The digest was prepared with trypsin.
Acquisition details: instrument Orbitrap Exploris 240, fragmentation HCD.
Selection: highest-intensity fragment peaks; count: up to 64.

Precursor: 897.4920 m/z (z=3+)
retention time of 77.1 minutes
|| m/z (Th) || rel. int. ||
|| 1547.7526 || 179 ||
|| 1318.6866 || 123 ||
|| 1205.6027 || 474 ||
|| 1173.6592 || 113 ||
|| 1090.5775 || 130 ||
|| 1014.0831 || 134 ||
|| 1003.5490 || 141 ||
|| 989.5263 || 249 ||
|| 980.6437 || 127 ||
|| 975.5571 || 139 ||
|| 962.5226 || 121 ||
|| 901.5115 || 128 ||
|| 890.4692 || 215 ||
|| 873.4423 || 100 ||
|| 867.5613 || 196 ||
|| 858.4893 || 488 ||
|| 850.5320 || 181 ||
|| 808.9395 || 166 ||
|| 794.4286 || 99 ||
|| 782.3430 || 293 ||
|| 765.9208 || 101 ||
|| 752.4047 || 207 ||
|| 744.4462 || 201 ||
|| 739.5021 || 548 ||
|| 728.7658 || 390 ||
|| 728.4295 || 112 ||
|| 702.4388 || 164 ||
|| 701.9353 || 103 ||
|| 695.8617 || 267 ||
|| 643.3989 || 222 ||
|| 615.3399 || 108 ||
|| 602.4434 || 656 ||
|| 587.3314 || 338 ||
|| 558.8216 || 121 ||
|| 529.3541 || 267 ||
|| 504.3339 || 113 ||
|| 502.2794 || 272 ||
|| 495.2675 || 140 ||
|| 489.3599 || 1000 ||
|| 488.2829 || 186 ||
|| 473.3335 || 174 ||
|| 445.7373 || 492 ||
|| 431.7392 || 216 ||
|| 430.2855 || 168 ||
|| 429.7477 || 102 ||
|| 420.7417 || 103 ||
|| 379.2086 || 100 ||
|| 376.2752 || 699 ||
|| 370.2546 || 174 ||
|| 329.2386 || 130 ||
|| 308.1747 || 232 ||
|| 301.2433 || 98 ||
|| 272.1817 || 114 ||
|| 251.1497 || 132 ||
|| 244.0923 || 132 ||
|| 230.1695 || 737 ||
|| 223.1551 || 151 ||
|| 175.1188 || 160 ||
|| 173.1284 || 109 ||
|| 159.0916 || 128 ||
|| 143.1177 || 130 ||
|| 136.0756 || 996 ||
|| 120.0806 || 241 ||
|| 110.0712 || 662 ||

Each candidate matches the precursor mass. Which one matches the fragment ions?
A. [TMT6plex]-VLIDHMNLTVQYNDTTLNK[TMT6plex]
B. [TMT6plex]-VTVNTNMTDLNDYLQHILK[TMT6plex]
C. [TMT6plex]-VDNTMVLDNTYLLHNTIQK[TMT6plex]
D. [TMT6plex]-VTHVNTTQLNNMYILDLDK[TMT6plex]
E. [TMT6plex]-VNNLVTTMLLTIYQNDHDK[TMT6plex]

B.

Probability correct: 0.99
What each peak is: 489.3599 is y2, 136.0756 is Imm-Y, 230.1695 is tag ion, 376.2752 is y1, 110.0712 is Imm-H, 602.4434 is y3, 739.5021 is y4, 858.4893 is b6, 1205.6027 is b9, 529.3541 is b3, 989.5263 is b7, 643.3989 is b4, 744.4462 is b5, 867.5613 is y5, 850.5320 is y5-NH3, 1547.7526 is b12, 370.2546 is y4++, 430.2855 is b2, 223.1551 is internal HI-CO, 251.1497 is internal HI, 329.2386 is b1, 1090.5775 is b8, 980.6437 is y6, 1318.6866 is b10, 379.2086 is internal LQH, 301.2433 is a1